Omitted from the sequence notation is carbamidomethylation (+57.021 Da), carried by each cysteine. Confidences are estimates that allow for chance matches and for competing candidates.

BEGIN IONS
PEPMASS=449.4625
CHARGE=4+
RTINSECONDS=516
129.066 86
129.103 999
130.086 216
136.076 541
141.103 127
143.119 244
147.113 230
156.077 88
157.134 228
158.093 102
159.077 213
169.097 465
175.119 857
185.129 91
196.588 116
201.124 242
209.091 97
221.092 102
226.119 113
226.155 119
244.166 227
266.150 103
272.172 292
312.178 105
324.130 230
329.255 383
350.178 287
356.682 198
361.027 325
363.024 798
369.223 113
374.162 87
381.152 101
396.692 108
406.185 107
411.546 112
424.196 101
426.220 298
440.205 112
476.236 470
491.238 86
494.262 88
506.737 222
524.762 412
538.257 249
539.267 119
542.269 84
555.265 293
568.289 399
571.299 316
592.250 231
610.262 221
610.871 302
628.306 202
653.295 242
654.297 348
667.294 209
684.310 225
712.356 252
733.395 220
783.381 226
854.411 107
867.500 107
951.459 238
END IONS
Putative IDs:
  DAHGAGTHPPAVEENHR, 99%
Mods: none
Precursor mass error: +0.9 ppm
Cleavages seen: 12 of 16
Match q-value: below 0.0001
Protein: Conserved domain protein (MXAN_2993, Q1D821)
Precursor neutral mass: 1793.821 Da
Stretches of unproven order: D1-H3, A5-T7
Fragment assignments: 175.119: y1, 476.236: y8^2+, 524.762: y9^2+, 426.220: y3, 555.265: y4, 350.178: y9^3+, 951.459: y8, 592.250: b7-H2O, 324.130: b3, 783.381: y6, 684.310: y5, 506.737: b11^2+, 610.262: b7, 159.077: a2, 854.411: y7, 312.178: y2, 266.150: int PPA, 158.093: y1-NH3, 381.152: b4, 494.262: int PPAVE, 374.162: b8^2+, 491.238: y14^3+

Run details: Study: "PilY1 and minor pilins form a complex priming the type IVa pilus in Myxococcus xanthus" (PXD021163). The sample material stems from Myxococcus xanthus DK 1622. The sample: strain: DK1622 derivative. Protease used: trypsin. For these measurements the instrument was Q Exactive.